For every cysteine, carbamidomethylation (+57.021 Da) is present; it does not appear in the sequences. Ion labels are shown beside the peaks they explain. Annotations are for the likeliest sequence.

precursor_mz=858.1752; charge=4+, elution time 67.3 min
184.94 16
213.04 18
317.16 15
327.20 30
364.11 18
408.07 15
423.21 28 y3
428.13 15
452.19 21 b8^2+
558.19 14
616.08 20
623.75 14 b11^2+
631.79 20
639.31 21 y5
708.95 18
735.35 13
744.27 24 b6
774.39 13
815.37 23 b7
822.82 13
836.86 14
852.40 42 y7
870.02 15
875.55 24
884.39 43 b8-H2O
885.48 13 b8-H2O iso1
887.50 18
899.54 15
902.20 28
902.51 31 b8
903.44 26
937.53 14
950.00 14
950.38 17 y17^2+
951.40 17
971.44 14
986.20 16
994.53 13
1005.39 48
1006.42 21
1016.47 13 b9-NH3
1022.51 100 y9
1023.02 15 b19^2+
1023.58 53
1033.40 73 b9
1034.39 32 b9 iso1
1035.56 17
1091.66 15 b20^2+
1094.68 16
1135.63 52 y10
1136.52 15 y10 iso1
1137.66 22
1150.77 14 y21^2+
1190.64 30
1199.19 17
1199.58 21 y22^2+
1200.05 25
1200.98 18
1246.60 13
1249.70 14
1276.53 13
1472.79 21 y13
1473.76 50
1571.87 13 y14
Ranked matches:
* ERNTDQASMPDNTAAQKVSHLLGINVTDFTR - firm
PTMs: none
Elemental formula: C143H233N45O51S
Monoisotopic mass: 3428.6743 Da
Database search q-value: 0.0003
Species: Homo sapiens
Order not shown by the fragments: E1-Q6, N12-A14, A15-K17, G23-I24, N25-V26, T27-D28, F29-R31

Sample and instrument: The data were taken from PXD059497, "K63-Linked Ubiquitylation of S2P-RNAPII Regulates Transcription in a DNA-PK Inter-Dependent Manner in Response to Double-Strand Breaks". Sampled organism(s): Homo sapiens. The study examines which proteins interact with serine-2-phosphorylated RNA polymerase II (Polr2a) after DNA double-strand breaks. U2OS cells were left untreated or treated with neocarzinostatin for 30 minutes or 2 hours. Lysates were immunoprecipitated with an anti-S2P-RNAPII antibody or control IgG and analysed by label-free quantitation. Conditions of this sample: strain: U2OS; material: cell lysate immunoprecipitate; treatment: neocarzinostatin; time: 2 h; antibody: control IgG; extract: immunoprecipitation, on-bead digestion. The proteins had been digested by trypsin. Fragmentation: HCD; instrument: Orbitrap Fusion Lumos. MS2 resolution: low (0.5 m/z tolerance).